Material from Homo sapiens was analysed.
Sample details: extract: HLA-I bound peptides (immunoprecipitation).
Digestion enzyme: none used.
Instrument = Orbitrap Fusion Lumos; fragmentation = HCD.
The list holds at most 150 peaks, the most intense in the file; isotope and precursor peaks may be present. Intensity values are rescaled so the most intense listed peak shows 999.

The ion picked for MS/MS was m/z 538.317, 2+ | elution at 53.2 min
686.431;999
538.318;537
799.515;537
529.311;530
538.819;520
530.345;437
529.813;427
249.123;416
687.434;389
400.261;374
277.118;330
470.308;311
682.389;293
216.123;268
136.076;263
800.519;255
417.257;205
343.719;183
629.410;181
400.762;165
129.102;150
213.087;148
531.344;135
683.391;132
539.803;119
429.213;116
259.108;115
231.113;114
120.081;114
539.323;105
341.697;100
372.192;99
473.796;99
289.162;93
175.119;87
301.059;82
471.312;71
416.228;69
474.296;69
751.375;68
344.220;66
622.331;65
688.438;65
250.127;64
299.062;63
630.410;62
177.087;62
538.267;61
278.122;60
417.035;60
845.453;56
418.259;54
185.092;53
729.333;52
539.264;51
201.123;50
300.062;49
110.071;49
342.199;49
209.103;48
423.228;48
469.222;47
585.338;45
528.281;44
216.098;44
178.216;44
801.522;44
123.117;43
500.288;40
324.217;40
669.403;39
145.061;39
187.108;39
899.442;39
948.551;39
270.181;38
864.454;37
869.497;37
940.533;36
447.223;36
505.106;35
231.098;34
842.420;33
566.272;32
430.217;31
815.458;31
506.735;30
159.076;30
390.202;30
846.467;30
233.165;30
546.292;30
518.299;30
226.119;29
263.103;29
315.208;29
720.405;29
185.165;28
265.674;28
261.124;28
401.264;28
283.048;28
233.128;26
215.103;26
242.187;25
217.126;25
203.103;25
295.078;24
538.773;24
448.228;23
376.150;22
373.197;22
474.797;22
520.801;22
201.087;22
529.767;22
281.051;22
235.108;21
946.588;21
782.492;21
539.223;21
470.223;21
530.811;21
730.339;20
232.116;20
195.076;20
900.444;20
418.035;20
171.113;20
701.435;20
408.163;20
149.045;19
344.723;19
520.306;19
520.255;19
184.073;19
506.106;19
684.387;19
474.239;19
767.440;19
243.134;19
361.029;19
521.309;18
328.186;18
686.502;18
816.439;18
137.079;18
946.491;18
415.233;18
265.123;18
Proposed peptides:
#1 EFLGVLKNR, probability 99%
Formula: C49H82N14O13
Cleavages seen: 8 of 8
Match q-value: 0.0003
From protein: Calcium uptake protein 2, mitochondrial (MICU2, Q8IYU8)
Position in protein: 386-394
Taxon: Homo sapiens
Observed mass: 1074.619 Da
Residues whose order the peaks leave open: none
Peak assignments: y6 at 686.43, prec++ at 538.32, y7 at 799.52, prec-H2O++ at 529.31, prec++ 13C at 538.82, y4 at 530.35, prec-H2O++ 13C at 529.81, a2 at 249.12, y6 13C at 687.43, y7++ at 400.26, b2 at 277.12, y7 13C at 800.52, y3 at 417.26, y6++ at 343.72, y5 at 629.41, y7++ 13C at 400.76, y4 13C at 531.34, b4-H2O at 429.21, b2-H2O at 259.11, imm. F at 120.08, prec++ 13C2 at 539.32, b3-H2O at 372.19, y8++ at 473.80, y2 at 289.16, y1 at 175.12, y8++ 13C at 474.30, y6++ 13C at 344.22, y6 13C2 at 688.44, a2 13C at 250.13, y5 13C at 630.41, b2 13C at 278.12, y3 13C at 418.26, b5-H2O at 528.28, y7 13C2 at 801.52, y6-NH3 at 669.40, int. LGV at 270.18, b4 at 447.22, b4-H2O 13C at 430.22, b3 at 390.20, b5 at 546.29, a5 at 518.30, y5++ at 315.21, y4++ at 265.67, y7++ 13C2 at 401.26, int. LK at 242.19, b4 13C at 448.23, b3-H2O 13C at 373.20, y8++ 13C2 at 474.80, y8 at 946.59, y7-NH3 at 782.49, int. LG at 171.11, y6++ 13C2 at 344.72